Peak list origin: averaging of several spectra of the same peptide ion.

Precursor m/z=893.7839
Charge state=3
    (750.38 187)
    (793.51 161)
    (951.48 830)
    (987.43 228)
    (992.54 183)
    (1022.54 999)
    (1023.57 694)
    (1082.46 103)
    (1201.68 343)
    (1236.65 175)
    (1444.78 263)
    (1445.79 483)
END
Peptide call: SHINFDDGTITIETIAGTEPAAHLR, probability 0.90
Calculated monoisotopic mass: 2678.3300 Da | Share of listed intensity explained: 76% | Cleavages seen: 6 of 24 | Protein: Membrane-bound lytic murein transglycosylase C (mltC, P0C066) | Residues: 76-100 | Organism: Escherichia coli | Order not shown by the fragments: S1-T9, I10-T11, I12-E13, T14-I15, G17-T18, E19-R25
Peak assignments: 793.51 is y7+; 951.48 is y9+; 1022.54 is y10+; 1236.65 is y12+; 987.43 is b9+; 1201.68 is b11+; 1082.46 is b10-H2O+; 1023.57 is y10+ 13C

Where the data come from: Organism(s): Escherichia coli. The fragmentation method was HCD. Low-resolution MS/MS; allow 0.5 m/z on fragment masses.